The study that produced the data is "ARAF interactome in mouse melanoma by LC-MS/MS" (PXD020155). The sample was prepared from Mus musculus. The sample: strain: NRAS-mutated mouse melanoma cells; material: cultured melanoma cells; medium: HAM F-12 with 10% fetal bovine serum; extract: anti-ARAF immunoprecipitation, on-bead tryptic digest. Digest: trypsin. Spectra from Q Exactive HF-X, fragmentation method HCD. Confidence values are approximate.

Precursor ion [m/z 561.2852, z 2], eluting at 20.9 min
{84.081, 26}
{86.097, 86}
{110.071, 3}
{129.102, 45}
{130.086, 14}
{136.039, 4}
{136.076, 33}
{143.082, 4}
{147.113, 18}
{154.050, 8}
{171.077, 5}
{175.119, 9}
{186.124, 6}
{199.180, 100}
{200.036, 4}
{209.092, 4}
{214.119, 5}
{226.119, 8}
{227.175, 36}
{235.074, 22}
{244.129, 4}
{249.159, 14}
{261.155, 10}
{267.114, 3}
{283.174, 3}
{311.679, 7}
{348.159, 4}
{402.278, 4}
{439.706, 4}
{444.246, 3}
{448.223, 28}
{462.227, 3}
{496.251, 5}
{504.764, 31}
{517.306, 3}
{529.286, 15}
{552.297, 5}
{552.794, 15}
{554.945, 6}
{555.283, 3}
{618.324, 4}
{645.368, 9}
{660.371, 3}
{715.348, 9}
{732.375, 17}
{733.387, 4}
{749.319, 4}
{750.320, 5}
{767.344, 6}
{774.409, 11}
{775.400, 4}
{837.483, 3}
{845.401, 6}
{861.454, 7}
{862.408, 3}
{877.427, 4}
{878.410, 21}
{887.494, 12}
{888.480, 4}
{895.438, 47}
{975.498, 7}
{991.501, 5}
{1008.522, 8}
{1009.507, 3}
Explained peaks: y1 (175.119) | y3 (402.278) | y4 (517.306) | y5 (645.368) | y6 (774.409) | y7 (887.494) | y7++ (444.246) | b2 (235.074) | b3 (348.159) | b2-CH4SO (171.077) | p-CH4SO++ (529.286) | immonium K-NH3 (84.081) | immonium L/I (86.097)
Proposed peptide: SM(+15.99)IEQDVKR
Confidence: confident, 99%
Mods: oxidation on M2
Calculated mass: 1120.5547 Da
Cleavages seen: 6 of 8
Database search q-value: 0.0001
Measured neutral mass: 1120.556 Da
Stretches of unproven order: S1-M2, V7-K8
Probable co-eluting peptide: LLYNRSNNK (2+, m/z 561.31): y1 (147.113) | b2 (227.175) | y2 (261.155) | y4 (462.227) | y6 (732.375) | b7 (861.454) | y7 (895.438) | b8 (975.498) | y8 (1008.522)